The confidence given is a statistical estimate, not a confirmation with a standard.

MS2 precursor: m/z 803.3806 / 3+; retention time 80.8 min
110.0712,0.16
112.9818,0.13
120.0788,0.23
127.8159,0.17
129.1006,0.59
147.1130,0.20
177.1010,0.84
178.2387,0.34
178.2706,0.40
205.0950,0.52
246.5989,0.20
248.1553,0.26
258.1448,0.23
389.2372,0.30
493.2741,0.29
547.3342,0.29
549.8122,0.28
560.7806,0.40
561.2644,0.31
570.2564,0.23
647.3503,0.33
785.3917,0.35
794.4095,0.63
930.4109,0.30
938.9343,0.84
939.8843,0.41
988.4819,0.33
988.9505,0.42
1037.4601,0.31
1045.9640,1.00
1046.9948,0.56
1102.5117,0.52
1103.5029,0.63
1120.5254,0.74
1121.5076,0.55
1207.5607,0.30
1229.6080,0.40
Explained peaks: y1 +K 147.11 | y3 +LE 389.24 | y15(2+) 938.93 | y16(2+) +V 988.48 | y17(2+) +D 1045.96 | y18(2+) +L 1102.51 | b2 +GF 205.10 | y1-18 129.10 | y2-18 258.14 | y15-17(2+) 930.41 | y17-17(2+) 1037.46 | a2 177.10 | H immonium 110.07 | F immonium 120.08
Hits:
1. GFLDVSEENHEEDYNLKLEK (prob. 90%)
Monoisotopic mass: 2407.1179 Da
Mass error: +0.8 ppm
Matched intensity: 43%
Bonds covered: 6 of 19
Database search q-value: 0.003
Precursor neutral mass: 2407.120 Da
Order taken from the database: G1-F2, S6-K17, L18-E19

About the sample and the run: Sample details: organism: Saccharomyces cerevisiae. The digestion used trypsin. Tandem mass spectra were obtained by HCD.